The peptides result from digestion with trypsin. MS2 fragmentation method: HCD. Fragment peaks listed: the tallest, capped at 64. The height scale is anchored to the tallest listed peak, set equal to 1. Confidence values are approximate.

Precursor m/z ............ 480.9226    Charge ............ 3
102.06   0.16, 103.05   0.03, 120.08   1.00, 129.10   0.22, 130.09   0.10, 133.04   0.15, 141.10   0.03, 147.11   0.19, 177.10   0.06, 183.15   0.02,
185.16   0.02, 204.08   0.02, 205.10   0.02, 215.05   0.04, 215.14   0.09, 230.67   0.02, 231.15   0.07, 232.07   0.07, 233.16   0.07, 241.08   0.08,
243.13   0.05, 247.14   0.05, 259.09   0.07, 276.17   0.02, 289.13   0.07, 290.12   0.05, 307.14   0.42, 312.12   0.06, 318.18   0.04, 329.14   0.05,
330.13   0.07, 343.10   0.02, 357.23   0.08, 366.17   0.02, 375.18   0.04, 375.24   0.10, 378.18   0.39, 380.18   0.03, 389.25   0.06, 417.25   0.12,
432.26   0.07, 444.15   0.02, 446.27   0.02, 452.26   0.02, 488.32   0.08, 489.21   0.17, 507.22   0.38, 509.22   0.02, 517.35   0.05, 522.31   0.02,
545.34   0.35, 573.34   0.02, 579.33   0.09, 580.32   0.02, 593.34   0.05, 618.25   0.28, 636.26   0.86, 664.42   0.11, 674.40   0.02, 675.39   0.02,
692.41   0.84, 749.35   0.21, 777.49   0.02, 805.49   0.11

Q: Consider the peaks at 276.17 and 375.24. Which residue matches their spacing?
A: The step is 99.07; valine (V) has residue mass 99.07 and matches it.

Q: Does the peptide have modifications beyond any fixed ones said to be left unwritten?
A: Yes, the peptide is modified: carbamidomethylation on C11.

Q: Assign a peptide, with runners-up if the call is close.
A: KFVIGFIEEAC[Carbamidomethyl]K, 0.99

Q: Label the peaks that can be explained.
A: 102.06 (imm(E)), 120.08 (imm(F)), 129.10 (y1-H2O), 130.09 (y1-NH3), 133.04 (imm(C(cam))), 147.11 (y1), 177.10 (GF-CO internal), 204.08 (AC[Carbamidomethyl]-CO internal), 205.10 (GF internal), 215.14 (IE-CO internal), 232.07 (AC[Carbamidomethyl] internal), 241.08 (EE-H2O internal), 243.13 (IE internal), 247.14 (FV internal), 259.09 (EE internal), 276.17 (b2), 289.13 (y2-H2O), 290.12 (y2-NH3), 307.14 (y2), 312.12 (EEA-H2O internal), 318.18 (IGF internal), 330.13 (EEA internal), 357.23 (b3-H2O), 366.17 (y6-H2O 2+), 375.18 (y6 2+), 375.24 (b3), 378.18 (y3), 417.25 (FVIG internal), 488.32 (b4), 489.21 (y4-H2O), 507.22 (y4), 517.35 (a5), 545.34 (b5), 618.25 (y5-H2O), 636.26 (y5), 664.42 (a6), 674.40 (b6-H2O), 692.41 (b6), 749.35 (y6)